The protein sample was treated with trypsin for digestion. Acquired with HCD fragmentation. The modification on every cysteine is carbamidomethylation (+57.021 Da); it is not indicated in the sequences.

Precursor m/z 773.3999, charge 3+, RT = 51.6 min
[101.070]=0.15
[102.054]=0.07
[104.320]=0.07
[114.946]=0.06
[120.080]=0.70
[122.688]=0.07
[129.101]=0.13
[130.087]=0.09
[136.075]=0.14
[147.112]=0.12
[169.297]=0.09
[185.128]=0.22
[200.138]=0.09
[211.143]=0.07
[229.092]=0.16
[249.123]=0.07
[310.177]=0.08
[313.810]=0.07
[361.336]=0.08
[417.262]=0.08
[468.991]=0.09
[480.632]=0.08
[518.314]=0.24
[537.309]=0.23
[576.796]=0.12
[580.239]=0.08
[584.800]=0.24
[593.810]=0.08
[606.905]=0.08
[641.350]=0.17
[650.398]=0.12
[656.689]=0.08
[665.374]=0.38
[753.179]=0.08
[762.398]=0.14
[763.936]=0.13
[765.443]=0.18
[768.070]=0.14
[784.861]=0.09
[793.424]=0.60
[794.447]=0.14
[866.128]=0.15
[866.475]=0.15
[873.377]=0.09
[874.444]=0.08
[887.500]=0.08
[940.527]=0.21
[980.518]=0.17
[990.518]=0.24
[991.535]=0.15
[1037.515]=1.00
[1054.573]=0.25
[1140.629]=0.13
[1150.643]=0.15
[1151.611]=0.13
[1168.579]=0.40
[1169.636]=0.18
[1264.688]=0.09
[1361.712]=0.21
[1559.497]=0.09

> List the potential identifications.
RLFTFQFNNLGNTDINYIK (secure, 99%)

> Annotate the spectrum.
1037.515 y9, 120.080 imm F, 793.424 b6, 1168.579 b9, 665.374 b5, 518.314 b4, 584.800 b9^2, 537.309 y4, 765.443 a6, 641.350 b10^2, 980.518 y8, 229.092 internal-NN, 866.475 y7, 101.070 imm Q, 136.075 imm Y, 129.101 y1-18, 147.112 y1, 650.398 y5, 130.087 y1-17, 417.262 b3, 249.123 internal-FT